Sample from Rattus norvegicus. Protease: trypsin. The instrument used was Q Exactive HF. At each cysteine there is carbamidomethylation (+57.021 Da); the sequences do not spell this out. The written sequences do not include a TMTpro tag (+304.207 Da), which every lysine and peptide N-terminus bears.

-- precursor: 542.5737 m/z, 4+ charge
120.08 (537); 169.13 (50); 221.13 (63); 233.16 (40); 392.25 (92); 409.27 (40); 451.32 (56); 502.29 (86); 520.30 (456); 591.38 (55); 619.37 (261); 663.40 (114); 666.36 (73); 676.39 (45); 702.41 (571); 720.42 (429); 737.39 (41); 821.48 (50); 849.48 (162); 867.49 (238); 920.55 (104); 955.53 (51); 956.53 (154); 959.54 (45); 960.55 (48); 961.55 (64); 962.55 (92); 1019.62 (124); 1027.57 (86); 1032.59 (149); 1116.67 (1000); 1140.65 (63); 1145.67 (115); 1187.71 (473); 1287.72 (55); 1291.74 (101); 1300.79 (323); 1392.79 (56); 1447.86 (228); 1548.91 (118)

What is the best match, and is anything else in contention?
SQVTFLAPVTRPDK
Assignment confidence: 99%

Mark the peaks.
m/z 451.32: y1
m/z 663.40: y3
m/z 920.55: y5
m/z 1019.62: y6
m/z 1116.67: y7
m/z 1187.71: y8
m/z 1300.79: y9
m/z 1447.86: y10
m/z 1548.91: y11
m/z 392.25: b1
m/z 520.30: b2
m/z 619.37: b3
m/z 720.42: b4
m/z 867.49: b5
m/z 502.29: b2-H2O
m/z 702.41: b4-H2O
m/z 849.48: b5-H2O
m/z 591.38: a3
m/z 666.36: int(PVTRPD)
m/z 120.08: imm(F)

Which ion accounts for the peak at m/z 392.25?
At m/z 392.25: b1, corresponding to the first residue (S), charge 1+.

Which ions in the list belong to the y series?
y1, y3, y5, y6, y7, y8, y9, y10 and y11.

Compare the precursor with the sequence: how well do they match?
With a calculated m/z of 542.5737, the error comes to 0.0 ppm.